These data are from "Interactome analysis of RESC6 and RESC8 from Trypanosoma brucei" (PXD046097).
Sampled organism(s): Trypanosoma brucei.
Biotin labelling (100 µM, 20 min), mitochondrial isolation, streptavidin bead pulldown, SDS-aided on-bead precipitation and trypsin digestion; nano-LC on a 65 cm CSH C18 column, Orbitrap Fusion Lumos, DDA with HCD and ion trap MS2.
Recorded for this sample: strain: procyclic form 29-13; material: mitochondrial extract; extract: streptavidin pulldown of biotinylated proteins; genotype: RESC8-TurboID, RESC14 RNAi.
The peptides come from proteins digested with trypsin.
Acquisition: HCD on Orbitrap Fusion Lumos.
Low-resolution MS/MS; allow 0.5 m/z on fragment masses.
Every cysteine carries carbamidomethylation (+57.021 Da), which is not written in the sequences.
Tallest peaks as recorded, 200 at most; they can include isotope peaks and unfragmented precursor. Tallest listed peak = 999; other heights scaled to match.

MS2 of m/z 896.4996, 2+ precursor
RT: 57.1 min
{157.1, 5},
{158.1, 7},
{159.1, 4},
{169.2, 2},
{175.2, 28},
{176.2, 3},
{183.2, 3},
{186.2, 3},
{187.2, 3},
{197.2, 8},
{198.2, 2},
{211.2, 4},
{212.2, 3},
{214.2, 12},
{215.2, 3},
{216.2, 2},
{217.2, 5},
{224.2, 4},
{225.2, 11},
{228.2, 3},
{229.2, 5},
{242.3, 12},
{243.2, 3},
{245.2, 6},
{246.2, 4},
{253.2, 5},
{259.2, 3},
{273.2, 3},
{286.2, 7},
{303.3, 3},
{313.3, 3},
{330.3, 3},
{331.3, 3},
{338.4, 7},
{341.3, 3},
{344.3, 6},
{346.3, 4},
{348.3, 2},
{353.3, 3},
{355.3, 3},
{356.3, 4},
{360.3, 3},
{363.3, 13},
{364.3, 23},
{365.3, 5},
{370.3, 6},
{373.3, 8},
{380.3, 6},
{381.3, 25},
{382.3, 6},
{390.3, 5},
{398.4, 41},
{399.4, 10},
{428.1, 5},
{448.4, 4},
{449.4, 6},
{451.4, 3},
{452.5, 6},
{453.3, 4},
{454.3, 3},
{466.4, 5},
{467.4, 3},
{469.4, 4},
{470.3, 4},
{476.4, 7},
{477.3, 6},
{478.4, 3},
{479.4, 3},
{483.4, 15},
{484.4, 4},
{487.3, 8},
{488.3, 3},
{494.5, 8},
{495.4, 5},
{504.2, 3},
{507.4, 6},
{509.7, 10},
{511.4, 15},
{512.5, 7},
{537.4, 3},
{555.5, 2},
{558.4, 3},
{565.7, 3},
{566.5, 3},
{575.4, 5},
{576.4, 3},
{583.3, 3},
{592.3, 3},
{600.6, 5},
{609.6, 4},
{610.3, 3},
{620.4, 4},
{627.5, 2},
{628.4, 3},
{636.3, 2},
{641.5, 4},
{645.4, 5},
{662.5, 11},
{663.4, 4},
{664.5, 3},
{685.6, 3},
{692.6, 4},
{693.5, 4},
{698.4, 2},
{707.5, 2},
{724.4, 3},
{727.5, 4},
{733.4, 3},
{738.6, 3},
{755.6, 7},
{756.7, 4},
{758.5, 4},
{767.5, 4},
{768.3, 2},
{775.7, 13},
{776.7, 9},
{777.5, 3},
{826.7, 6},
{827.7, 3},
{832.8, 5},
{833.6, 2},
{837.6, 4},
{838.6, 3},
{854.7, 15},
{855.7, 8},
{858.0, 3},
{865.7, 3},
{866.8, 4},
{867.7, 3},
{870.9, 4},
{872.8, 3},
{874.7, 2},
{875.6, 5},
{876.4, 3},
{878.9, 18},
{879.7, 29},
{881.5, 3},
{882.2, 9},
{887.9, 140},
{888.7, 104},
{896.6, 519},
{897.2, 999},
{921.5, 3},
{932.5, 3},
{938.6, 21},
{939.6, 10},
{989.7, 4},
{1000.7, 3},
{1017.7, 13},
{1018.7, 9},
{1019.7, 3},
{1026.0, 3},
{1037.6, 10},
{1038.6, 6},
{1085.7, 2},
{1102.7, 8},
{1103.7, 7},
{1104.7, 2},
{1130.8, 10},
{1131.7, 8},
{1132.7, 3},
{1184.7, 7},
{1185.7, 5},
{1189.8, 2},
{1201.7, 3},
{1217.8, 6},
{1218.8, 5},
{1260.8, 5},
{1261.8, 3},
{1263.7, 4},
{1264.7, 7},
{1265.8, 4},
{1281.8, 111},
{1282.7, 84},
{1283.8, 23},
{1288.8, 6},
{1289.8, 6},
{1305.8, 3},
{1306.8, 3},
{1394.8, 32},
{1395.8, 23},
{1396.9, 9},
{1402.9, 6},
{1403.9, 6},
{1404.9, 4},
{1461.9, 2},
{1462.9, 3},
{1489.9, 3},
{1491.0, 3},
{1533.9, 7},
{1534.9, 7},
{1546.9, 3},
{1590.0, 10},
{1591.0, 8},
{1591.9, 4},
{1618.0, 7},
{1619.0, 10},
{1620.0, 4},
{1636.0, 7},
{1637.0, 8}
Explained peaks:
175.2 → y1
303.3 → y3
390.3 → y4
575.4 → y6
662.5 → y7
938.6 → y9
1037.6 → y10
1184.7 → y11
1281.8 → y12
1394.8 → y13
242.3 → b2
398.4 → b3
511.4 → b4
755.6 → b6
854.7 → b7
1017.7 → b8
1130.8 → b9
1217.8 → b10
1288.8 → b11
1402.9 → b12
1546.9 → b14
1618.0 → b15
228.2 → y2-H2O
229.2 → y2-NH3
286.2 → y3-NH3
373.3 → y4-NH3
645.4 → y7-NH3
758.5 → y8-NH3
921.5 → y9-NH3
1263.7 → y12-H2O
1264.7 → y12-NH3
1533.9 → y14-NH3
224.2 → b2-H2O
225.2 → b2-NH3
380.3 → b3-H2O
381.3 → b3-NH3
494.5 → b4-NH3
837.6 → b7-NH3
1000.7 → b8-NH3
214.2 → a2
370.3 → a3
483.4 → a4
727.5 → a6
826.7 → a7
887.9 → p-H2O++
382.3 → b3-NH3 M+1
399.4 → b3 M+1
512.5 → b4 M+1
576.4 → y6 M+1
663.4 → y7 M+1
756.7 → b6 M+1
838.6 → b7-NH3 M+1
855.7 → b7 M+1
939.6 → y9 M+1
1018.7 → b8 M+1
1038.6 → y10 M+1
1131.7 → b9 M+1
1185.7 → y11 M+1
1218.8 → b10 M+1
1265.8 → y12-NH3 M+1
1282.7 → y12 M+1
1289.8 → b11 M+1
1395.8 → y13 M+1
1403.9 → b12 M+1
1534.9 → y14-NH3 M+1
What it could be:
- QLRIPFVYISANSGAR (very strong)
Mods: none
Formula: C81H130N24O22
Precursor mass error: +3.1 ppm
Matched intensity: 28%
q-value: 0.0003
Species: Trypanosoma brucei
Precursor neutral mass: 1790.985 Da